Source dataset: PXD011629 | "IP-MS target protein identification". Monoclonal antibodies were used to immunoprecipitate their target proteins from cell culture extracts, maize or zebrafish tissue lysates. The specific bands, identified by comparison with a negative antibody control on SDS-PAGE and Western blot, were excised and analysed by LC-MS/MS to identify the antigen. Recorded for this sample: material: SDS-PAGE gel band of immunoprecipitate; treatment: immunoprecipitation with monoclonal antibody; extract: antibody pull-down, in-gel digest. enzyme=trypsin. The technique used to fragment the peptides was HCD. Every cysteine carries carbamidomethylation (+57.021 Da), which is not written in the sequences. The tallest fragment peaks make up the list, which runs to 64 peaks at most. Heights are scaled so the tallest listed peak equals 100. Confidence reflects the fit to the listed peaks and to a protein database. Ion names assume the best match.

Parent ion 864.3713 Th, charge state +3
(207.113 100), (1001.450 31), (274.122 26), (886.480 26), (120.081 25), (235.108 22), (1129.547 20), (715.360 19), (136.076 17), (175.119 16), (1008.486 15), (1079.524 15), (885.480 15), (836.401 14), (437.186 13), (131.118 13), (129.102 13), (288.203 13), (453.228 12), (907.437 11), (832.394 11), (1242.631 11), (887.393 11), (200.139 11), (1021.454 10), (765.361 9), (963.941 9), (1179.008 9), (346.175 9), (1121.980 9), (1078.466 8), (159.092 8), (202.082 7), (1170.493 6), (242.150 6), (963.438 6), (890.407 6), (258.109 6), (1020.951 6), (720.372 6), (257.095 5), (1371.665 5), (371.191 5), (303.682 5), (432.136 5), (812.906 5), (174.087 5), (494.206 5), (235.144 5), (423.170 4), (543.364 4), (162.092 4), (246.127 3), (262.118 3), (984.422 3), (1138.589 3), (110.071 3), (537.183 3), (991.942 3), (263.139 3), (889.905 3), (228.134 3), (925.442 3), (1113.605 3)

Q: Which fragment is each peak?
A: 120.08 (Imm-F), 136.08 (Imm-Y), 174.09 (int NS-CO), 175.12 (y1), 202.08 (int NS), 207.11 (a2), 235.11 (b2), 235.14 (int YV-CO), 262.12 (int FN), 263.14 (int YV), 432.14 (int NSDD), 453.23 (y3), 537.18 (int DYEE), 715.36 (y5), 832.39 (y13++), 889.91 (y14++), 890.41 (y14++ iso1), 963.44 (y15++), 963.94 (y15++ iso1), 984.42 (y8-NH3), 1001.45 (y8), 1020.95 (y16++), 1021.45 (y16++ iso1), 1078.47 (y17++), 1121.98 (y18++), 1129.55 (y9), 1170.49 (y19-NH3++), 1179.01 (y19++), 1242.63 (y10), 1371.67 (y11)

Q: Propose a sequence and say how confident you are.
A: SFNSDDFDYEELKNGDYVFMR (99%)